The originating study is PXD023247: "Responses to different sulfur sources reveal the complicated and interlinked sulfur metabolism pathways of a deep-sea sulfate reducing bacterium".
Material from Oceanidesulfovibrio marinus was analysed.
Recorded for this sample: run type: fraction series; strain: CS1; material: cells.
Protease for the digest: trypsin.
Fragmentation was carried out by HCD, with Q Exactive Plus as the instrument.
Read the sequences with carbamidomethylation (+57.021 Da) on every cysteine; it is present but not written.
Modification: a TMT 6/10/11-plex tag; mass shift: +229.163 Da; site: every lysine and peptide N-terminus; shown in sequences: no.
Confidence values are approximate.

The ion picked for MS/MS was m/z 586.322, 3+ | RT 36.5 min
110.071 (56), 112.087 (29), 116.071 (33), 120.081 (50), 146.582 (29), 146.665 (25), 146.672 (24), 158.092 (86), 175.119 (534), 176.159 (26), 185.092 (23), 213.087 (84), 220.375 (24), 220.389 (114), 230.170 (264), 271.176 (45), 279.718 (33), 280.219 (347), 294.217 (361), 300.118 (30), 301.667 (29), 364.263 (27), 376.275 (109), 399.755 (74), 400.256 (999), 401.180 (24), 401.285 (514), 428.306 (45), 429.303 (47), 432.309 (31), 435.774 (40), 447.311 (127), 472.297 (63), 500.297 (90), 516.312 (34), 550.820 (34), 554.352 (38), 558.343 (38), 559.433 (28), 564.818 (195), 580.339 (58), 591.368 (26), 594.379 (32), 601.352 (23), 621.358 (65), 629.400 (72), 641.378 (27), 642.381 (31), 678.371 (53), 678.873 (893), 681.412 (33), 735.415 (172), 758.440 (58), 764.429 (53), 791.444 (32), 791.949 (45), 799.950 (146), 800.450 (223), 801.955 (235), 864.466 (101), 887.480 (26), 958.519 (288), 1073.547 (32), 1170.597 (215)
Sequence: VVYTGDPDSFAK
Posterior probability: 90%
Mods: only the fixed ones
Molecular formula: C75[13C]8H127N15[15N]2O24
Share of listed intensity explained: 11%
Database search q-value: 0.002
Organism: Oceanidesulfovibrio marinus
Order taken from the database: V1-V2, T4-D6, P7-D8
Fragment matches: 230.170 = intact tag | 447.311 = y2 | 376.275 = y1 | 864.466 = b6 | 120.081 = imm F | 429.303 = y2-H2O | 428.306 = b2 | 681.412 = y4 | 594.379 = y3 | 591.368 = b3